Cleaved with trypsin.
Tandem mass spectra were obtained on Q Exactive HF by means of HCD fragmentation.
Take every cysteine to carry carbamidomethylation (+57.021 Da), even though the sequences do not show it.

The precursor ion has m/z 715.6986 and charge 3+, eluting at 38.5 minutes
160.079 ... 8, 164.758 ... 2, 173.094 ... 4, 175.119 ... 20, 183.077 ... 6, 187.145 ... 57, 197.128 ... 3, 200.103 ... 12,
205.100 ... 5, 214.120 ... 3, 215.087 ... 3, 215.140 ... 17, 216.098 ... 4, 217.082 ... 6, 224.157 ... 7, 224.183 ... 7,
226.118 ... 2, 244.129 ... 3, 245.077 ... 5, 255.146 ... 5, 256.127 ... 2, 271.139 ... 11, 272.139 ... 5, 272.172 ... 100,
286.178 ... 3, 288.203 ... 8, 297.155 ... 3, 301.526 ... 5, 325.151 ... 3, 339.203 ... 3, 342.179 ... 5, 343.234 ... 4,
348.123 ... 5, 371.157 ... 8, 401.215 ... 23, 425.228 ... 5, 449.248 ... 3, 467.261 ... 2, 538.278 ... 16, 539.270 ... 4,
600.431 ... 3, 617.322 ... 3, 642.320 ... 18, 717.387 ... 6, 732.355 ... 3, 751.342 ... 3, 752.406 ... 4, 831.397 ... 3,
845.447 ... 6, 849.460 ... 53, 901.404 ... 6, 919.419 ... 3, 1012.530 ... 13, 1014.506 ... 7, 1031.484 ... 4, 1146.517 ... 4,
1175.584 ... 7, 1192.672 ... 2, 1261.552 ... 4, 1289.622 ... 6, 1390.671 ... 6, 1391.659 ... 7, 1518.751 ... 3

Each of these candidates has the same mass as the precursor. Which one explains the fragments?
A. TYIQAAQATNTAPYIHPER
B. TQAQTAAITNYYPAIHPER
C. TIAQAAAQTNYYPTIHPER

C; TIAQAAAQTNYYPTIHPER. Matched b and y fragment ions: 3 for A, 3 for B and 13 for C.

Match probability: 0.98
Marked peaks: 175.119 -> y1, 187.145 -> a2, 197.128 -> b2-H2O, 200.103 -> int(AQ), 214.120 -> int(AAA), 215.140 -> b2, 216.098 -> int(TN), 271.139 -> int(AQA), 286.178 -> b3, 342.179 -> int(AQAA), 401.215 -> y3, 425.228 -> y7^2, 449.248 -> int(PTIH), 467.261 -> b5-H2O, 538.278 -> y4, 752.406 -> y6, 849.460 -> y7, 1012.530 -> y8, 1175.584 -> y9, 1289.622 -> y10, 1390.671 -> y11, 1518.751 -> y12